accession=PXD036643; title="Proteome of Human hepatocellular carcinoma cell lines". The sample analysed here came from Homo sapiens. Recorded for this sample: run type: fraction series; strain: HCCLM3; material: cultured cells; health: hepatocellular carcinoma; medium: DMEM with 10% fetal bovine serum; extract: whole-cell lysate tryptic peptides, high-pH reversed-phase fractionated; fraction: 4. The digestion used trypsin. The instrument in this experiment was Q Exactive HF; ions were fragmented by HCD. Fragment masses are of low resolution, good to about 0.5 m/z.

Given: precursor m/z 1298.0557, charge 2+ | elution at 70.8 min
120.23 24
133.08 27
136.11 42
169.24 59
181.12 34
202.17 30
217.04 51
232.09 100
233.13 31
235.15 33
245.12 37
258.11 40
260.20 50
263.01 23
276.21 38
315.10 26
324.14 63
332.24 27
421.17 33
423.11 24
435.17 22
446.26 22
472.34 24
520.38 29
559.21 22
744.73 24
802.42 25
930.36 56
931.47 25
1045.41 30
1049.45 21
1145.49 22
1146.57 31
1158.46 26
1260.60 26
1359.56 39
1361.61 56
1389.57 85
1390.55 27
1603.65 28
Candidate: LMSNLDSNRDNEVDFQEYC[Carbamidomethyl]VF (0.90)
Elemental formula: C110H163N29O40S2
Error: -3.3 ppm
Explained intensity: 33%
From protein: Protein S100-A4 (S100A4, P26447)
Protein positions: 58-78
Species: Homo sapiens
Assigned peaks:
245.12	b2
332.24	b3
446.26	b4
559.21	b5
1146.57	b10
1260.60	b11
1389.57	b12
1603.65	b14
802.42	b14^2
315.10	b3-17
217.04	a2
120.23	imm(F)
136.11	imm(Y)
1390.55	b12 M+1